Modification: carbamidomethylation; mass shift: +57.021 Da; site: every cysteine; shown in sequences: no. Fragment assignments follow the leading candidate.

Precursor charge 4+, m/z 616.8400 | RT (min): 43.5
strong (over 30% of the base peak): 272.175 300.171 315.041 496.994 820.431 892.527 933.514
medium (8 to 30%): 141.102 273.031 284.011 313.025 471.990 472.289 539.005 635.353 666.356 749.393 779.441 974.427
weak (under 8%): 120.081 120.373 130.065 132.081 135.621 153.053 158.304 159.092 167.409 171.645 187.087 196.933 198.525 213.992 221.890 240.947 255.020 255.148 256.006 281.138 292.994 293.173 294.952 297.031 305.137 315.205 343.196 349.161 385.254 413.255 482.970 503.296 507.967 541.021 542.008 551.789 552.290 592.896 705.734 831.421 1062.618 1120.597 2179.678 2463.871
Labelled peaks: 272.175: y2, 385.254: y3, 472.289: y4, 635.353: y5, 749.393: y6, 820.431: y7, 933.514: y8, 255.148: y2-NH3, 551.789: y9-NH3^2, 413.255: int. LWI, 159.092: immonium W, 552.290: y9-NH3^2 13C
Best candidate: [Carbamyl]-HEGPNSLKVARLWIANYSLPR (fairly confident, 90%)
Modified residues: carbamylation on the N-terminus; Chemical formula: C111H174N34O30; Theoretical neutral mass: 2463.3135 Da; Share of listed intensity explained: 38%; Residues the ladder does not order: H1-W13, P20-R21

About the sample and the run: Species sampled: Homo sapiens. Ion dissociation was performed by HCD.